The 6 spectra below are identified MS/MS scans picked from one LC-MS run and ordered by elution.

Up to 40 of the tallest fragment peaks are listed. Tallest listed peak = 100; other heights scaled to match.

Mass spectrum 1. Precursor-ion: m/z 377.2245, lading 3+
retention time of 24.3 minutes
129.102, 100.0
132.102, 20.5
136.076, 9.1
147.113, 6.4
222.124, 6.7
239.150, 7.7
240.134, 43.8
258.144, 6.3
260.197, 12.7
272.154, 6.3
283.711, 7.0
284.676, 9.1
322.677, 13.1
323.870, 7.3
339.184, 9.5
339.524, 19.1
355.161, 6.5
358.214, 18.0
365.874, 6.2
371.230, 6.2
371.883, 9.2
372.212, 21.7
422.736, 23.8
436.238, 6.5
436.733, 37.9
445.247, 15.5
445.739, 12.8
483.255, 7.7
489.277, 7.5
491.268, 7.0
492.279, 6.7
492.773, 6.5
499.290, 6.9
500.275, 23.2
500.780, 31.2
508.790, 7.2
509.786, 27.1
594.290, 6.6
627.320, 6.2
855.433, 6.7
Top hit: KQKDLQEKI
Probability correct: 0.90
Monoisotopic mass: 1128.6503 Da
Share of listed intensity explained: 28%
Identified fragments: y1 = 132.102, b2-H2O = 239.150, b2-NH3 = 240.134, y2 = 260.197, y3-H2O = 371.230, y3-NH3 = 372.212, b4-NH3 = 483.255, b8-NH3++ = 491.268, y8-H2O++ = 492.279, y8-NH3++ = 492.773, y4-H2O = 499.290, b4 = 500.275

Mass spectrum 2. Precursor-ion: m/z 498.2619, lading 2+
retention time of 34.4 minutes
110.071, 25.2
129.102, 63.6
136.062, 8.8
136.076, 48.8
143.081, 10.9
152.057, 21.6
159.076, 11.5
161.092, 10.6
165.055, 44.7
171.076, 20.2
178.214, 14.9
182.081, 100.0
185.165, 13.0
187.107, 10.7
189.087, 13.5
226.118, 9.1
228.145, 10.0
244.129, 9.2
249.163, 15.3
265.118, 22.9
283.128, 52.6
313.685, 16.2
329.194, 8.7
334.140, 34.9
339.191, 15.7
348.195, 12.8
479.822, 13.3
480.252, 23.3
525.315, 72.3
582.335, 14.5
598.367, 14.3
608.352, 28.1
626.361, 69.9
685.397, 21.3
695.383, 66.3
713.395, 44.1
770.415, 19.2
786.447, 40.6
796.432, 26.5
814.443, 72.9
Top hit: ARTPVTSTY
Probability correct: 0.99
Monoisotopic mass: 994.5084 Da
Share of listed intensity explained: 67%
Identified fragments: imm Y = 136.076, int(TS-CO) = 161.092, int(TS-H2O) = 171.076, y1 = 182.081, int(TS) = 189.087, b2 = 228.145, y2-H2O = 265.118, y2 = 283.128, b6++ = 313.685, b3 = 329.194, b7-H2O++ = 348.195, b5 = 525.315, a6 = 598.367, b6-H2O = 608.352, b6 = 626.361, a7 = 685.397, b7-H2O = 695.383, b7 = 713.395, a8 = 786.447, b8-H2O = 796.432, b8 = 814.443

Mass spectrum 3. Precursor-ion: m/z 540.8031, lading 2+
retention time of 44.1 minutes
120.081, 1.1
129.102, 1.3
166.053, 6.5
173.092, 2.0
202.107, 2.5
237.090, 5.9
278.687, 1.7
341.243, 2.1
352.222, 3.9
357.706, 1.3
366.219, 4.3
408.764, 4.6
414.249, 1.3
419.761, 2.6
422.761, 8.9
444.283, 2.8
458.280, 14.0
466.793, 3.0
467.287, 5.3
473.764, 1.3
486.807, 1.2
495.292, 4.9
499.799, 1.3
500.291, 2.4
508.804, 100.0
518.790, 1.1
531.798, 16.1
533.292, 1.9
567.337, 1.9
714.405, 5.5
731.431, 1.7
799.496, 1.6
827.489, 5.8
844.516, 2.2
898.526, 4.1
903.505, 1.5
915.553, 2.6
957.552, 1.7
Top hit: RRATVFLAM[Oxidation]
Probability correct: 0.90
Monoisotopic mass: 1079.5910 Da
Share of listed intensity explained: 81%
Identified fragments: imm F = 120.081, y1 = 166.053, y2-CH4SO = 173.092, y2 = 237.090, b6-NH3++ = 357.706, b6++ = 366.219, b7-NH3++ = 414.249, b7++ = 422.761, b8++ = 458.280, b4-H2O = 467.287, p-CH4SO++ = 508.804, p-H2O++ = 531.798, b5-NH3 = 567.337, b6-NH3 = 714.405, b6 = 731.431, b7-NH3 = 827.489, b7 = 844.516, b8-NH3 = 898.526, b8 = 915.553

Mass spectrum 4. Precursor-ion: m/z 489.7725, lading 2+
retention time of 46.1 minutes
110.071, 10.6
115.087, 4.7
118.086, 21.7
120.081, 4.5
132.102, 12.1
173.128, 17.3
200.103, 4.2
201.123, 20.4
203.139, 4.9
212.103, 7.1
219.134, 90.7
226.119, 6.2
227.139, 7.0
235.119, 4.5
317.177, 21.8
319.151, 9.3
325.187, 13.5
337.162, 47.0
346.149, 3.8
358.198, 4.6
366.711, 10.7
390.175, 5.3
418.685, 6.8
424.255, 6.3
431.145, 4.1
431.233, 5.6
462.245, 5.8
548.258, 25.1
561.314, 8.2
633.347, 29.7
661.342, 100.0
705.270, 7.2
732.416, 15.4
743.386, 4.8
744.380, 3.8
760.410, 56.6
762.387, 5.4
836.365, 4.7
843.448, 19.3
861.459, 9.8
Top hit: AQHPNIVTV
Probability correct: 0.99
Monoisotopic mass: 977.5294 Da
Share of listed intensity explained: 78%
Identified fragments: imm H = 110.071, y1 = 118.086, b2 = 200.103, y2-H2O = 201.123, int(PN) = 212.103, y2 = 219.134, int(HP) = 235.119, b3-H2O = 319.151, int(PNI) = 325.187, b3 = 337.162, int(PNIV) = 424.255, b8++ = 431.233, int(HPNI) = 462.245, b5 = 548.258, a6 = 633.347, b6 = 661.342, a7 = 732.416, b7-NH3 = 743.386, b7 = 760.410, b8-H2O = 843.448, b8 = 861.459

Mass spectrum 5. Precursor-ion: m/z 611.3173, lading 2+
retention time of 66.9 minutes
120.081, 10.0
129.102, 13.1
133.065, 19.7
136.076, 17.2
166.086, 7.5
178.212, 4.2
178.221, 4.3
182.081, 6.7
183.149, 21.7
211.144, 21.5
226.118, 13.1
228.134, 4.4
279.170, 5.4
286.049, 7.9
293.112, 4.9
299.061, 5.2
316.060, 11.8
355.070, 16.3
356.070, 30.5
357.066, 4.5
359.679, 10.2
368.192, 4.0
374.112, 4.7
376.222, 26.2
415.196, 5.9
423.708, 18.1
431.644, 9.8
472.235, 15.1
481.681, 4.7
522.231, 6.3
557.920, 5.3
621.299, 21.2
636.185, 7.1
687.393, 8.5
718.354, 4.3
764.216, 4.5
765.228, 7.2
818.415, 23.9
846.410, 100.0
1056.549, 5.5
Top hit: SYRDVPQPLF
Probability correct: 0.99
Monoisotopic mass: 1220.6190 Da
Share of listed intensity explained: 64%
Identified fragments: imm F = 120.081, imm Y = 136.076, y1 = 166.086, int(PL-CO) = 183.149, int(PL) = 211.144, int(PQ) = 226.118, y2 = 279.170, b6++ = 359.679, y3 = 376.222, b7-NH3++ = 415.196, b7++ = 423.708, b8++ = 472.235, b4 = 522.231, b5 = 621.299, b6 = 718.354, a7 = 818.415, b7 = 846.410, b9 = 1056.549

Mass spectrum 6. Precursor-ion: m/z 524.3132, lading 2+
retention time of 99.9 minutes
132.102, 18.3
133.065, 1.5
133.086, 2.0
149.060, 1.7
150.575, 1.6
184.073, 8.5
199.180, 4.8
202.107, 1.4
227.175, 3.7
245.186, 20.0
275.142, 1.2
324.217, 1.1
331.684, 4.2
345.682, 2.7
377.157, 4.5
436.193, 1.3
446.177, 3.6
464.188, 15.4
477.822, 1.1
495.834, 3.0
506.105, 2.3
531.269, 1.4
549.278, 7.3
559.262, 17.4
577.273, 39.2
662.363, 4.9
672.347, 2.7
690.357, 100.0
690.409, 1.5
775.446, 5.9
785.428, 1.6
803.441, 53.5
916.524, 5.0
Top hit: [Gln->pyro-Glu]-QQHSILLLL
Probability correct: 0.99
Monoisotopic mass: 1046.6124 Da
Share of listed intensity explained: 89%
Identified fragments: y1 = 132.102, y2-H2O = 227.175, y2 = 245.186, b6++ = 345.682, b3 = 377.157, a4 = 436.193, b4-H2O = 446.177, b4 = 464.188, a5 = 549.278, b5-H2O = 559.262, b5 = 577.273, a6 = 662.363, b6-H2O = 672.347, b6 = 690.357, a7 = 775.446, b7-H2O = 785.428, b7 = 803.441, b8 = 916.524

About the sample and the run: The sample was prepared from Homo sapiens. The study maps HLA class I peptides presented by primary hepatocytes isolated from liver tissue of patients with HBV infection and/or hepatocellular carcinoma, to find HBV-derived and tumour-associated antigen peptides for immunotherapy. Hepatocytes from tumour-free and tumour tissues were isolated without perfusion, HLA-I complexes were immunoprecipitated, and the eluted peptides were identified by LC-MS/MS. Conditions of this sample: extract: HLA-I bound peptides (immunoprecipitation). Take into account that no protease digestion was applied to these peptides. Setup: Orbitrap Fusion Lumos, HCD.